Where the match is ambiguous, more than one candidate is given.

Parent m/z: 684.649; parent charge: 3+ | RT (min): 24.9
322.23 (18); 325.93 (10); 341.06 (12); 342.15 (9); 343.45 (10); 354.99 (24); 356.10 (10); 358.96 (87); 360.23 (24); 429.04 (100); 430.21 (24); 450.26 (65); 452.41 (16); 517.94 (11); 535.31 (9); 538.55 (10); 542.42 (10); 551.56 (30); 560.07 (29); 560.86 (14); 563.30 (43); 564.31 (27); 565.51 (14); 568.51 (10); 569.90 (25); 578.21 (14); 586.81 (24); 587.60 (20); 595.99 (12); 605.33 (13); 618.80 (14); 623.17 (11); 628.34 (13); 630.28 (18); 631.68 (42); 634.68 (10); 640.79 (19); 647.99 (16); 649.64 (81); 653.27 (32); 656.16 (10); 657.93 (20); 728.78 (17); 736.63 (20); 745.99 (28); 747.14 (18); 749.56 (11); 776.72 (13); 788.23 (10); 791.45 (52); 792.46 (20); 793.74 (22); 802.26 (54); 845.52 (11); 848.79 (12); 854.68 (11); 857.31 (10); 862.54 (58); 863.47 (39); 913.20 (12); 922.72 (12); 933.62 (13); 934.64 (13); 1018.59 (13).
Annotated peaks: 322.23 y2; 450.26 y3; 452.41 b9++; 517.94 y9++; 563.30 y4; 595.99 b12++; 631.68 b13++; 788.23 b8; 791.45 y6; 792.46 y6 13C; 802.26 b16++; 862.54 y7; 863.47 y7 13C; 933.62 y8
Matches:
1. SEK(+57.02)SQGGGDDTAANNIQFR (very weak, 15%)
2. (+57.02)-SEKSQGGGDDTAANNIQFR (very weak, 15%)
3. SEKSQGGGD(+57.02)DTAANNIQFR (very weak, 15%)
4. SE(+57.02)KSQGGGDDTAANNIQFR (very weak, 10%)
5. something else (weak, 45%)

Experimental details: Sample origin: Gallus gallus. Recorded for this sample: strain: Lohmann Tradition laying hens; material: egg vitelline membrane; time: 0 days (freshly laid); treatment: none (freshly laid). Digestion protease: trypsin. Measured on LTQ Orbitrap Velos. Expect fragment mass errors of up to 0.5 m/z.